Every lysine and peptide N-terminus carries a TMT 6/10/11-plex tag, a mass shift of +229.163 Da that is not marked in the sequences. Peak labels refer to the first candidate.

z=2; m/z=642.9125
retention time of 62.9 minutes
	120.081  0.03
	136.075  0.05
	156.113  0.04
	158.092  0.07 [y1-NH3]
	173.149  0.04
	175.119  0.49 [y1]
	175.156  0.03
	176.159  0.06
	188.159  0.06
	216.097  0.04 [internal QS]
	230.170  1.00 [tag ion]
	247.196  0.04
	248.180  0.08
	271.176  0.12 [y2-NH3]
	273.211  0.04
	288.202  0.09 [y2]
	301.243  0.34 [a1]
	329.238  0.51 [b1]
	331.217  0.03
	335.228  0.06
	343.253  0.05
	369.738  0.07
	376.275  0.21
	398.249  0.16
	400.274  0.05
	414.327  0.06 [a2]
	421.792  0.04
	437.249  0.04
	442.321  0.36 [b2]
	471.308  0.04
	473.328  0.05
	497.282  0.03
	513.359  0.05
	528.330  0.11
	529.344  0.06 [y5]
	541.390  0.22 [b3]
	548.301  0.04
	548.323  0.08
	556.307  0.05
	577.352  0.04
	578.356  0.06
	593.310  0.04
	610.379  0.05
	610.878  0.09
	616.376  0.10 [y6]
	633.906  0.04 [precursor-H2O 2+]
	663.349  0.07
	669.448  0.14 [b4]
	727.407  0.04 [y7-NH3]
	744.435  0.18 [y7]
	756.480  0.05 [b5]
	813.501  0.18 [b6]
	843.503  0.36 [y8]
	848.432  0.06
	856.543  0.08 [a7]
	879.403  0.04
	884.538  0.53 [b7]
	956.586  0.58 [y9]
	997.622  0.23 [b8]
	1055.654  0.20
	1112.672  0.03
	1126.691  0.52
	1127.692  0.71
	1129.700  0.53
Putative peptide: VIVQSGAIIR
ID confidence: 99%
Modified residues: only the fixed ones
Theoretical neutral mass: 1283.8128 Da
Precursor mass error: -1.8 ppm
Intensity explained: 59%
Cleavages seen: 9 of 9
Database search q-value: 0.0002
From protein: Dynactin subunit 5 (DCTN5-p25, Q9VJQ6)
Residues whose order the peaks leave open: none

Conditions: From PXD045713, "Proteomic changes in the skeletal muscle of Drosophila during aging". The sample was prepared from Drosophila melanogaster. Recorded for this sample: run type: fraction series; strain: w1118; material: thorax (skeletal muscle), male; mixed conditions: age 1 week and 8 weeks; fraction: 5. Enzyme: trypsin. Spectra were acquired by HCD fragmentation; the instrument was Orbitrap Fusion.